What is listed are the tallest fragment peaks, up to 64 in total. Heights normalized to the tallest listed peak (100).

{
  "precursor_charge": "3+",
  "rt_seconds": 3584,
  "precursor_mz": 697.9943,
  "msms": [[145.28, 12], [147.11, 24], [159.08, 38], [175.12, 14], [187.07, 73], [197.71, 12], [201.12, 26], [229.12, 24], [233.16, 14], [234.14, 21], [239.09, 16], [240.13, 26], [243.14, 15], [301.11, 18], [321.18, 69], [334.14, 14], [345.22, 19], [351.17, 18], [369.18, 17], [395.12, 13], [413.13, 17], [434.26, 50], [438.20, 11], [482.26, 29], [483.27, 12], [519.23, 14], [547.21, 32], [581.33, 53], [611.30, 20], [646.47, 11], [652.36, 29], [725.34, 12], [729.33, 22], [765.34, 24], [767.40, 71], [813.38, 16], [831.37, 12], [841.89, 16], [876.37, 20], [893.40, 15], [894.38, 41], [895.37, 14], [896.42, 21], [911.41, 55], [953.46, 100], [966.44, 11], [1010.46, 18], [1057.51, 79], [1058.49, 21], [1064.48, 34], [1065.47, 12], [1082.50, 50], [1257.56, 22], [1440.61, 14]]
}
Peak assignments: y1 +K 147.11, y2 +S 234.14, y3 +S 321.18, y4 +L 434.26, y5 +F 581.33, y6 +A 652.36, y7 +D 767.40, y9 +GE 953.46, y10 +E 1082.50, b2 +(pyro)-QK 240.13, b3 +E 369.18, b4 +L 482.26, b5 +E 611.30, b6 +N 725.34, b8 +GE 911.41, b13 1440.61, y10-H2O 1064.48, y10-NH3 1065.47, b3-H2O 351.17, b7-NH3 765.34, b8-H2O 893.40, b8-NH3 894.38, internal GE-CO 159.08, internal GE 187.07, internal LS 201.12, internal EV 229.12, internal EL 243.14, internal ENG 301.11
Leading candidate: (pyro)-QKELENGEVEGEDAFLSSK [0.99]
Formula: C89H138N22O36; Calculated monoisotopic mass: 2090.9644 Da; Matched intensity: 67%; Backbone bonds with an ion: 15 of 18; Taxon: Homo sapiens; Precursor neutral mass: 2090.961 Da; Residues the ladder does not order: Q1-K2, G7-E8, G11-E12

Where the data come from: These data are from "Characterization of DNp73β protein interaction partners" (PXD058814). Sampled organism(s): Homo sapiens. The study characterises the protein interaction partners of the p73 isoform DNp73beta. Saos-2 osteosarcoma cells were transduced with adenoviral vectors expressing DNp73beta, and co-immunoprecipitates were analysed by LC-MS/MS against control pull-downs, in two separate measurement batches. Sample details: strain: Saos-2; material: cells; extract: co-immunoprecipitate. For digestion, trypsin was used. Fragmentation: HCD; instrument: Q Exactive HF.